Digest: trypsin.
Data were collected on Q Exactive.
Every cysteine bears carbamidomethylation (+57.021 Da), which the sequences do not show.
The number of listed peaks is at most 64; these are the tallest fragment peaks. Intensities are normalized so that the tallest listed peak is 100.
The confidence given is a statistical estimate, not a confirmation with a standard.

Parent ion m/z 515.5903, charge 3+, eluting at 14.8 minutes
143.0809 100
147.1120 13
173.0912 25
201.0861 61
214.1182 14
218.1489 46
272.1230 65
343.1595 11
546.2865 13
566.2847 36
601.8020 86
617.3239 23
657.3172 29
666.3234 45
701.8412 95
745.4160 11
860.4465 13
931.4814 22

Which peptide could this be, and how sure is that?
AAAEAAEADKAAAGEAK (secure)

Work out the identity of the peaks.
147.1120 y1, 218.1489 y2, 546.2865 y6, 617.3239 y7, 745.4160 y8, 860.4465 y9, 931.4814 y10, 566.2847 y12(2+), 601.8020 y13(2+), 666.3234 y14(2+), 701.8412 y15(2+), 143.0809 b2, 214.1182 b3, 343.1595 b4, 657.3172 y14-18(2+), 173.0912 internal-AE-28, 201.0861 internal-AE, 272.1230 internal-AAE